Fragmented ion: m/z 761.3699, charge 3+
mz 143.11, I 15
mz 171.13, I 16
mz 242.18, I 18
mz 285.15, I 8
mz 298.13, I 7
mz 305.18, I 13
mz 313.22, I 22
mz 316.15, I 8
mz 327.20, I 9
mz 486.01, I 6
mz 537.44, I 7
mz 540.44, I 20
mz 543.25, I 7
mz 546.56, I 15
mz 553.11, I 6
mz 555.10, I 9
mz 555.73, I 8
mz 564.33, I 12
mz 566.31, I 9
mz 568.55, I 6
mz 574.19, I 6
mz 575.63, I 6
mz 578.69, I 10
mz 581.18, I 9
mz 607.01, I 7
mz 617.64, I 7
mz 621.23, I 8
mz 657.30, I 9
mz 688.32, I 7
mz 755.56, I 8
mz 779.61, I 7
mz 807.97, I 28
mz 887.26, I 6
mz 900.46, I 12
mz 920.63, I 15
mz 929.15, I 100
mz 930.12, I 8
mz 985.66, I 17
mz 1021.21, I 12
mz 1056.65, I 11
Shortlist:
- AVAALGGQGGGGRPDMAQGGGPDGTK (prob. 99%)
Precursor mass error: +0.4 ppm | Bond coverage: 12 of 25 | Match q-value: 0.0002 | Source protein: Alanine--tRNA ligase (alaS, A0A7Y7UPD6) | Protein positions: 843-868 | Precursor neutral mass: 2281.088 Da | Stretches of unproven order: A1-V2, G10-Q18, G21-D23, G24-K26
Identified fragments: a2 at 143.11 | b2 at 171.13 | b3 at 242.18 | y3 at 305.18 | b4 at 313.22 | y7++ at 316.15 | b7 at 540.44 | b14-H2O++ at 566.31 | y6 at 574.19 | y13-H2O++ at 607.01 | y22+++ at 657.30 | y8 at 688.32 | precursor-H2O+++ at 755.56 | y17++ at 779.61 | y18++ at 807.97 | y20++ at 900.46 | y21++ at 929.15 | y22++ at 985.66 | y23++ at 1021.21 | y24++ at 1056.65

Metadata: Species in the dataset: Rhizobium sp. Leaf68 and Sphingomonas sp. Leaf257. Protein digestion was performed with trypsin. The peptide ions were fragmented by HCD; the mass spectrometer was Orbitrap Fusion. Fragment tolerance: 0.5 m/z.